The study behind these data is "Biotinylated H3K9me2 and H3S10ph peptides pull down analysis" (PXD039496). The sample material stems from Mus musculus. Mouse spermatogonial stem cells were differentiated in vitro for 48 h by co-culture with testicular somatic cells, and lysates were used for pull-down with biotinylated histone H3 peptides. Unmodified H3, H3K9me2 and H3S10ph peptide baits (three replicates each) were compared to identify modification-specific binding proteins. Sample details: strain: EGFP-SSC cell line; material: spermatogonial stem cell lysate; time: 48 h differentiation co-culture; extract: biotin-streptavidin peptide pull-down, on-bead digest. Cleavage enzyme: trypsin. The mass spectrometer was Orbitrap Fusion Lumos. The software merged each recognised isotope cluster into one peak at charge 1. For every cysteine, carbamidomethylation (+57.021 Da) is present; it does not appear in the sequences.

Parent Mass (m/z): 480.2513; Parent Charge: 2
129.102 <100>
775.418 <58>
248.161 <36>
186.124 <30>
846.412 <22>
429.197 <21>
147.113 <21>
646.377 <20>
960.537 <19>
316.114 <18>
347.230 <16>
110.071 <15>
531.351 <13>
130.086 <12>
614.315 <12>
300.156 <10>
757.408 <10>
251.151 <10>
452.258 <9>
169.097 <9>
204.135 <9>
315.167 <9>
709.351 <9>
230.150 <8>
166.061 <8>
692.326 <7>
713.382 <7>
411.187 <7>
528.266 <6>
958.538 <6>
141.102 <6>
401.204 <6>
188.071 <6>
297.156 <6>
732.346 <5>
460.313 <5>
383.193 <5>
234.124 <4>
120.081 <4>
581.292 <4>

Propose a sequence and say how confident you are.
* IHQETFGK: very high

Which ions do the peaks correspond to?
{"147.113": "y1 +K", "204.135": "y2 +G", "581.292": "y5 +ETF", "709.351": "y6 +Q", "846.412": "y7 +H", "251.151": "b2 +IH", "129.102": "y1-H2O", "130.086": "y1-NH3", "186.124": "y2-H2O", "692.326": "y6-NH3", "110.071": "imm H", "120.081": "imm F"}